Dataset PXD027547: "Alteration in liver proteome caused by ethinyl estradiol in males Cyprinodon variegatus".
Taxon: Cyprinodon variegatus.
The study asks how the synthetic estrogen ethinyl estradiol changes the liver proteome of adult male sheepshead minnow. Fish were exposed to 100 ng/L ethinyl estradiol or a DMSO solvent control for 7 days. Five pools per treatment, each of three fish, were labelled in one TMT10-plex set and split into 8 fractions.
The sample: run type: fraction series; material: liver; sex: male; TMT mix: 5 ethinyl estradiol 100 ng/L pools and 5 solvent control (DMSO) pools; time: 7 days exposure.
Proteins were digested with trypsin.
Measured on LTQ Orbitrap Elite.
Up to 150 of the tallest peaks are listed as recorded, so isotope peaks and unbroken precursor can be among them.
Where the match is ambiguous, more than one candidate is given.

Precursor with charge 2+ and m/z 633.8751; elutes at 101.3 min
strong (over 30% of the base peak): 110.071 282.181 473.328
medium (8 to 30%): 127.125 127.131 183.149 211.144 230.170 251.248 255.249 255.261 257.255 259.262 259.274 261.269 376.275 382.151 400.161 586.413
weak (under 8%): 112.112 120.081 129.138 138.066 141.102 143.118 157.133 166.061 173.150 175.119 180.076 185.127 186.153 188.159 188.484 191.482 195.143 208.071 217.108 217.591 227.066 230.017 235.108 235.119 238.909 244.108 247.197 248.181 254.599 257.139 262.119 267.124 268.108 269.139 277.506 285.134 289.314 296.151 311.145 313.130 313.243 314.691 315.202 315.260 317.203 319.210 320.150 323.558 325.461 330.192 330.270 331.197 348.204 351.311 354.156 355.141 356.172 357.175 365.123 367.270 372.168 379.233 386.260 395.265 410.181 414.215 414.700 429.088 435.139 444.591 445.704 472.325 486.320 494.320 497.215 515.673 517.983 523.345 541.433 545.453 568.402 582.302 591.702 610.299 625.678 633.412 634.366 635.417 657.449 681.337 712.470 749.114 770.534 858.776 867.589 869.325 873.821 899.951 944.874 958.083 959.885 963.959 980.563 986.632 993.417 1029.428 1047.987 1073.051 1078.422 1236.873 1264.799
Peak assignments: y1 at 376.28, y2 at 473.33, y3 at 586.41, y4 at 657.45, y5 at 770.53, y6 at 867.59, b3 at 400.16, b4 at 497.22, b5 at 610.30, b6 at 681.34, y3-H2O at 568.40, b3-H2O at 382.15, a2 at 235.11, a3 at 372.17, a5 at 582.30, internal LA-CO at 157.13, internal PL-CO at 183.15, internal LA at 185.13, internal PL at 211.14, internal HP at 235.12, internal FH-CO at 257.14, internal PLA at 282.18, internal FH at 285.13, internal HPL at 348.20, internal PLAI at 395.27, imm H at 110.07, imm F at 120.08, whole tag at 230.17, reporter at 127.13, reporter at 127.13, reporter at 129.14
Likeliest peptide: DFHPLAIPK[TMT6plex] [0.99]
PTMs: a TMT 6/10/11-plex tag on K9 | Molecular formula: C58[13C]4H96N13[15N]O14 | Theoretical neutral mass: 1265.7335 Da | Error: +1.7 ppm | Intensity explained: 66% | Cleavages seen: 6 of 8 | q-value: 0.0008 | Order taken from the database: D1-H3